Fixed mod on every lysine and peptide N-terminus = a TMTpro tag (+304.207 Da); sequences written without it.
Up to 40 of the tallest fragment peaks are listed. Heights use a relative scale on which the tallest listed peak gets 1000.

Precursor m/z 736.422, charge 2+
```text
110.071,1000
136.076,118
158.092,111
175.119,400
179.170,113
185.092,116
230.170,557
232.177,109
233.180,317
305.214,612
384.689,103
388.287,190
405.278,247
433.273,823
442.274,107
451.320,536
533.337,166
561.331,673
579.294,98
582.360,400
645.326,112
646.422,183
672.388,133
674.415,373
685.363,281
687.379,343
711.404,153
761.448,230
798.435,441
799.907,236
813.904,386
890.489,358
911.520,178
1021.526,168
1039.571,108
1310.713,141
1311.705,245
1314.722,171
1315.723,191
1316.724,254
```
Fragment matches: 451.32 [y1 +K], 582.36 [y2 +M], 711.40 [y3 +E], 798.44 [y4 +S], 911.52 [y5 +L], 1039.57 [y6 +Q], 433.27 [b1 +Q], 561.33 [b2 +Q], 674.42 [b3 +L], 761.45 [b4 +S], 890.49 [b5 +E], 1021.53 [b6 +M], 405.28 [a1], 533.34 [a2], 646.42 [a3], 305.21 [cleaved tag]
Proposed sequence: QQLSEMK, 99%
Chemical formula: C51[13C]14H112N12[15N]4O19S; Calculated mass: 1470.8361 Da; Share of listed intensity explained: 49%; Cleavages seen: 6 of 6; Source protein: Ribosome-binding protein 1 (RRBP1, Q9P2E9); Protein positions: 1256-1262; Protein's organism: Homo sapiens; Precursor neutral mass: 1470.829 Da

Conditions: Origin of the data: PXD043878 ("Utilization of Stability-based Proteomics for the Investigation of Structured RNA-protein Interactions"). Source species: Homo sapiens. Sample details: strain: LNCaP; material: nuclear lysate. Enzyme used for proteolysis: trypsin. Recorded with HCD fragmentation (instrument: Orbitrap Exploris 480).